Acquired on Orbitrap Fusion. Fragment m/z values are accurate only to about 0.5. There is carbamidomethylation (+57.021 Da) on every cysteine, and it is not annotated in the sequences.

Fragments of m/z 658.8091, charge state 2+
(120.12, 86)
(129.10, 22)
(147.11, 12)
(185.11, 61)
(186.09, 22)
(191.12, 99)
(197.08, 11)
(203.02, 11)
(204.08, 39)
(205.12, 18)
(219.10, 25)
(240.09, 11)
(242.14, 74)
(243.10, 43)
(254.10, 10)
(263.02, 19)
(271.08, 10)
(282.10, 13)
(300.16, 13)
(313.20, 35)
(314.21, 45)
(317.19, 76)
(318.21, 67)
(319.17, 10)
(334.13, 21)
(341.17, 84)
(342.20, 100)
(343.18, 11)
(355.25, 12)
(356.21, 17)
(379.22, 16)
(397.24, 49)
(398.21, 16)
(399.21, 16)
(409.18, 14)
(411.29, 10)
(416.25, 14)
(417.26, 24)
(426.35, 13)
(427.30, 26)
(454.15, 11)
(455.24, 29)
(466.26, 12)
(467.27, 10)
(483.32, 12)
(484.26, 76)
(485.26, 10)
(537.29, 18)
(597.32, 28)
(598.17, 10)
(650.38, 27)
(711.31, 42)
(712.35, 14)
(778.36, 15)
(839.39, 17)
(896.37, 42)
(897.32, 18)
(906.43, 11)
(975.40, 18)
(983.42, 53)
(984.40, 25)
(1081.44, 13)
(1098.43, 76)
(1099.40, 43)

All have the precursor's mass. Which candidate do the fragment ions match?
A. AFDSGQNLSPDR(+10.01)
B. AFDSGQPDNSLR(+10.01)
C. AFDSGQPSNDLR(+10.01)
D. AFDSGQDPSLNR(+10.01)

A; AFDSGQNLSPDR(+10.01). Counting the matched b and y ions gives 13 for A, 9 for B, 9 for C and 9 for D.

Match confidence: 99%
Ion assignments:
191.12 a2
120.12 immonium F
1098.43 y10
484.26 y4
185.11 y1
983.42 y9
397.24 y3
1099.40 y10 isotope
711.31 y6
896.37 y8
597.32 y5
219.10 b2
984.40 y9 isotope
334.13 b3
897.32 y8 isotope
356.21 y6^2+
839.39 y7
398.21 y3 isotope
379.22 y3-18
712.35 y6 isotope
1081.44 y10-17
300.16 y2
282.10 y2-18
485.26 y4 isotope
598.17 y5 isotope